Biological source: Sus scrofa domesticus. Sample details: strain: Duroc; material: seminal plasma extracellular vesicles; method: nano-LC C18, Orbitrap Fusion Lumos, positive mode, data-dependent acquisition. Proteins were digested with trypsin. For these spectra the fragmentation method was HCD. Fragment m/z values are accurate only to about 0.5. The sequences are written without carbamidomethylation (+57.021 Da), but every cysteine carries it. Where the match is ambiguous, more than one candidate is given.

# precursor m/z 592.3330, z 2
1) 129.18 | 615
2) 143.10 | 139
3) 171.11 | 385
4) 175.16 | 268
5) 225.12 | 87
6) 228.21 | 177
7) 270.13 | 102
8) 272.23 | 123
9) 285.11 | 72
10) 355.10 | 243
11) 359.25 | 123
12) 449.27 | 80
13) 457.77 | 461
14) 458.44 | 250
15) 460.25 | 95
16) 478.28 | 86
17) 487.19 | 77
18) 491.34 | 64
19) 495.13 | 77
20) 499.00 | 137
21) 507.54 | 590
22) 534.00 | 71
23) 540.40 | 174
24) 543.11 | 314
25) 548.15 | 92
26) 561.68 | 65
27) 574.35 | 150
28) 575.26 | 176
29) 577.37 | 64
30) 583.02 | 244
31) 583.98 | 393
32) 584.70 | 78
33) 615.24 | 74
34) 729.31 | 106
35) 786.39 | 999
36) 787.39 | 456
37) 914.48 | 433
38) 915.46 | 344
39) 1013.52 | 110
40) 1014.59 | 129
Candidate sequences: {"VAVKGNQQSPR": "firm, 99%"}
Calculated mass: 1182.6469 Da
Mass error: +3.8 ppm
Bonds covered: 10 of 10
Measured neutral mass: 1182.651 Da
Termini: one end was not made by the enzyme
Fragment annotation: 175.16 [y1], 272.23 [y2], 359.25 [y3], 487.19 [y4], 615.24 [y5], 729.31 [y6], 786.39 [y7], 914.48 [y8], 457.77 [y8^2+], 1013.52 [y9], 507.54 [y9^2+], 543.11 [y10^2+], 171.11 [b2], 270.13 [b3], 228.21 [b5^2+], 285.11 [b6^2+], 534.00 [y10-H2O^2+], 143.10 [a2], 787.39 [y7 iso1]